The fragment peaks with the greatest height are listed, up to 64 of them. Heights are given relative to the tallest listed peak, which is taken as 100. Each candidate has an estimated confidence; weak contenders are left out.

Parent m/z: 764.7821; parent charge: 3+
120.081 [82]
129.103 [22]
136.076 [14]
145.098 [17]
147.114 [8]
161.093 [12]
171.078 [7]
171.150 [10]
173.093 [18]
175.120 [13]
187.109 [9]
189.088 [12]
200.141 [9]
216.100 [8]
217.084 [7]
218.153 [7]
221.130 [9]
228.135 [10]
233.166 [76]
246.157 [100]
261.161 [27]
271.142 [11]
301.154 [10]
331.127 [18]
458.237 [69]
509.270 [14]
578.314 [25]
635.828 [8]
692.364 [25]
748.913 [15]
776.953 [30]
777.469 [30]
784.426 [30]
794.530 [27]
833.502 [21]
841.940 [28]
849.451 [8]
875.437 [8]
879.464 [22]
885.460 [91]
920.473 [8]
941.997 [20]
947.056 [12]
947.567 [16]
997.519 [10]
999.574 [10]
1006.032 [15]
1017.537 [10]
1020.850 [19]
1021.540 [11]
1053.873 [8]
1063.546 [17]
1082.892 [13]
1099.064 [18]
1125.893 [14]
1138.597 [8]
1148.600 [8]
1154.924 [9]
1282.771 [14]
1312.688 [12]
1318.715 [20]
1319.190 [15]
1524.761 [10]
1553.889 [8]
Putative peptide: TAAGVNLLGNVFNNIPRPLLAK - 90%
PTMs: none
Elemental formula: C104H174N30O28
Intensity explained: 22%
Bonds covered: 9 of 21
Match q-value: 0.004
Source protein: DRTGG domain-containing protein (SAMN02745219_01242, A0A1M6EMC6)
Measured neutral mass: 2291.324 Da
Cleavage: one end was not made by the enzyme
Residues whose order the peaks leave open: T1-A2, A3-G4, N6-L7, G9-V11, F12-I15, P16-L20
Assigned peaks:
120.081 [82] "imm F"
129.103 [22] "y1-H2O"
136.076 [14] "unknown"
145.098 [17] "a2"
147.114 [8] "y1"
161.093 [12] "unknown"
171.078 [7] "unknown"
171.150 [10] "unknown"
173.093 [18] "b2"
175.120 [13] "unknown"
187.109 [9] "unknown"
189.088 [12] "unknown"
200.141 [9] "y2-H2O"
216.100 [8] "unknown"
217.084 [7] "unknown"
218.153 [7] "y2"
221.130 [9] "unknown"
228.135 [10] "unknown"
233.166 [76] "unknown"
246.157 [100] "unknown"
261.161 [27] "unknown"
271.142 [11] "unknown"
301.154 [10] "b4"
331.127 [18] "unknown"
458.237 [69] "unknown"
509.270 [14] "unknown"
578.314 [25] "unknown"
635.828 [8] "unknown"
692.364 [25] "unknown"
748.913 [15] "unknown"
776.953 [30] "y14^2"
777.469 [30] "unknown"
784.426 [30] "unknown"
794.530 [27] "y7"
833.502 [21] "y15^2"
841.940 [28] "unknown"
849.451 [8] "unknown"
875.437 [8] "unknown"
879.464 [22] "unknown"
885.460 [91] "unknown"
920.473 [8] "unknown"
941.997 [20] "unknown"
947.056 [12] "y17^2"
947.567 [16] "unknown"
997.519 [10] "unknown"
999.574 [10] "unknown"
1006.032 [15] "unknown"
1017.537 [10] "unknown"
1020.850 [19] "unknown"
1021.540 [11] "unknown"
1053.873 [8] "unknown"
1063.546 [17] "unknown"
1082.892 [13] "unknown"
1099.064 [18] "unknown"
1125.893 [14] "unknown"
1138.597 [8] "unknown"
1148.600 [8] "unknown"
1154.924 [9] "unknown"
1282.771 [14] "y11"
1312.688 [12] "unknown"
1318.715 [20] "unknown"
1319.190 [15] "unknown"
1524.761 [10] "unknown"
1553.889 [8] "unknown"

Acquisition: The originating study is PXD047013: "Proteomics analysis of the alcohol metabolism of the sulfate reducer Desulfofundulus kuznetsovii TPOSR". Taxon: Desulfofundulus sp. TPOSR. Proteolytic enzyme: trypsin. MS instrument: Orbitrap Exploris 480 | fragmentation: HCD.